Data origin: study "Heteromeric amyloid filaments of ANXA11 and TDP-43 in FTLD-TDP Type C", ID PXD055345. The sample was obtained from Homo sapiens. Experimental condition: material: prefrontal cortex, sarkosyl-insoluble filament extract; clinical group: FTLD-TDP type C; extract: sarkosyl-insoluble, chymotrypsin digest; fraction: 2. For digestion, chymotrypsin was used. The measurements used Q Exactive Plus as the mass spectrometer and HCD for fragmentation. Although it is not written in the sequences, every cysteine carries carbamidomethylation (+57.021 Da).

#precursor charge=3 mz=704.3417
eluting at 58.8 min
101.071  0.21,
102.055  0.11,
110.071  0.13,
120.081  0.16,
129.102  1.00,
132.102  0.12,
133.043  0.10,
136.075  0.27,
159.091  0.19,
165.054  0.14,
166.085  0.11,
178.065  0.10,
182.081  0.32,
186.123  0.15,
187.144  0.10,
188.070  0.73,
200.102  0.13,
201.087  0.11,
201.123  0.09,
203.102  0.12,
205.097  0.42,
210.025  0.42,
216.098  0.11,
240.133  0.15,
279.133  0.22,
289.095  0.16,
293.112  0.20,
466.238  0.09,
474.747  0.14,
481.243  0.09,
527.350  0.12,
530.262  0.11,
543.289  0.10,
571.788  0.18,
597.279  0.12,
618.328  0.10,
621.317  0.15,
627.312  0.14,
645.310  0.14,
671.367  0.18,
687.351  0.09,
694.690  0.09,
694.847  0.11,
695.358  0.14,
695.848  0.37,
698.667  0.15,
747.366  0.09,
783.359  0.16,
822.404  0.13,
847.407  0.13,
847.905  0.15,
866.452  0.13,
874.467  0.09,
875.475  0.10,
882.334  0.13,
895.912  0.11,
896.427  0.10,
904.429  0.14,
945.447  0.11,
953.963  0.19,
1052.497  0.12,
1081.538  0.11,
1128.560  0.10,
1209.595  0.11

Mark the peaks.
{"imm(Q)": 101.071, "imm(E)": 102.055, "imm(F)": 120.081, "a1": 133.043, "imm(W)": 159.091, "y1": 205.097, "b2": 289.095, "b8²⁺": 466.238, "b9²⁺": 530.262, "b10-H2O²⁺": 571.788, "b11²⁺": 645.310, "precursor-NH3³⁺": 698.667, "b13²⁺": 783.359, "y6": 822.404, "b14²⁺": 847.407, "y14²⁺": 847.905, "b15-NH3²⁺": 895.912, "b15²⁺": 904.429, "b16-NH3²⁺": 945.447, "b16²⁺": 953.963, "y8": 1052.497}

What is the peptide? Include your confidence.
CQKKIDASQTEFEKNVW, probability 0.99

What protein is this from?
Protein transport protein Sec31A (SEC31A, O94979), residues 458 to 474.

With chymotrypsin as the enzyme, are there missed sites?
1 altogether: after F12.

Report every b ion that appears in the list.
b2, b8, b9, b11, b13, b14, b15 and b16.